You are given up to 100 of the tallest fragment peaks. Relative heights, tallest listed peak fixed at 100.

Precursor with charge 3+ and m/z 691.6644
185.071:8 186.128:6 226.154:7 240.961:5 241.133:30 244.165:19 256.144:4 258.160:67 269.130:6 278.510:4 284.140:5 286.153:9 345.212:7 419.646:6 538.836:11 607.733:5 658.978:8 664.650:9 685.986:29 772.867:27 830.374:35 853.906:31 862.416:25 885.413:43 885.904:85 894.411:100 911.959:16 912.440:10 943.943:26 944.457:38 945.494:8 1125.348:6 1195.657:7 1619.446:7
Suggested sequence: WVQDSM[Oxidation]DHLDKQTQTPK
ID confidence: 99%
Could also be: nothing close
Modified residues: oxidation on M6
Matched intensity: 69%
Protein's organism: Homo sapiens
Measured neutral mass: 2071.971 Da
What each peak is: 244.165 -> y2, 345.212 -> y3, 945.494 -> y8, 772.867 -> y13^2+, 830.374 -> y14^2+, 894.411 -> y15^2+, 943.943 -> y16^2+, 286.153 -> b2, 226.154 -> y2-H2O, 862.416 -> y15-CH4SO^2+, 885.413 -> y15-H2O^2+, 885.904 -> y15-NH3^2+, 258.160 -> a2, 685.986 -> precursor-NH3^3+

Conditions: Source species: Homo sapiens. Sample conditions: material: exosomes (extracellular vesicles) from AML blasts; clinical group: acute myeloid leukemia; method: LC-MS/MS, Q Exactive. The proteins underwent trypsin digestion. Fragmentation used: HCD.